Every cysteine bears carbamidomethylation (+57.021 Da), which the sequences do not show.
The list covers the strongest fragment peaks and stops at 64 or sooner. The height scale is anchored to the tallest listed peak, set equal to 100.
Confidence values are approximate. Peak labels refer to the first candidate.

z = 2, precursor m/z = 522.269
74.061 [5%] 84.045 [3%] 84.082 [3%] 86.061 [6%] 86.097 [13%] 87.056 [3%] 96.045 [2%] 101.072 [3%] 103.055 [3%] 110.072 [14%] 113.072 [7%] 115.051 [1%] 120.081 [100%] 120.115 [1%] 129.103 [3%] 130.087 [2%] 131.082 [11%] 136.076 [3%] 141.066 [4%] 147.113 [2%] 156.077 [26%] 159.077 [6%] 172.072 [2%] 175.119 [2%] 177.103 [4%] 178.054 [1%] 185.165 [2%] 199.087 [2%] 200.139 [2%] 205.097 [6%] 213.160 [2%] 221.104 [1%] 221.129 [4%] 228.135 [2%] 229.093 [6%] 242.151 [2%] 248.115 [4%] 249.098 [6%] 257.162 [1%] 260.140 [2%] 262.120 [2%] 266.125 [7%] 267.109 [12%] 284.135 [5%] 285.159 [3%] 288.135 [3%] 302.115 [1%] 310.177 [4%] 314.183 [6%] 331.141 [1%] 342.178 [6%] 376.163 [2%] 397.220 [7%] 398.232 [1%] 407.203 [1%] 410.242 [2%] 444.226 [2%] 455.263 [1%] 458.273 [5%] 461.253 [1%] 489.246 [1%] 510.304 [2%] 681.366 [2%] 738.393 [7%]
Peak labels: Imm-T (74.061); Imm-Q-NH3 (84.045); Imm-L/I (86.097); Imm-N (87.056); Imm-Q (101.072); Imm-H (110.072); int(GG) (115.051); Imm-F (120.081); a2 (131.082); b2-H2O (141.066); y1 (156.077); b2 (159.077); int(GN) (172.072); int(FG-CO) (177.103); int(NI-CO) (200.139); int(FG) (205.097); int(NI) (228.135); int(GGN) (229.093); int(IQ) (242.151); int(FGG) (262.120); y2-H2O (266.125); y2-NH3 (267.109); y2 (284.135); int(GNI) (285.159); b3-H2O (288.135); int(GGNI) (342.178); int(FGGN) (376.163); y3 (397.220); y4 (510.304); y6 (681.366); y7 (738.393)
Possible sequences:
1. GTFGGNIIQH (99%)
Formula: C46H70N14O14; Calculated monoisotopic mass: 1042.5196 Da; Backbone bonds with an ion: 7 of 9; Precursor neutral mass: 1042.523 Da

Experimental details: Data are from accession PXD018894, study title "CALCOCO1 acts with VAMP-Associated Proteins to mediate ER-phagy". The sample was sourced from Homo sapiens. Recorded for this sample: strain: Flp-In T-REx HEK293; material: cell lysate; genotype: stable expression of EGFP-CALCOCO1; treatment: bait: EGFP-CALCOCO1; extract: GFP immunoprecipitate. Protease: trypsin. Peptides were fragmented with HCD and the spectra were recorded on Q Exactive.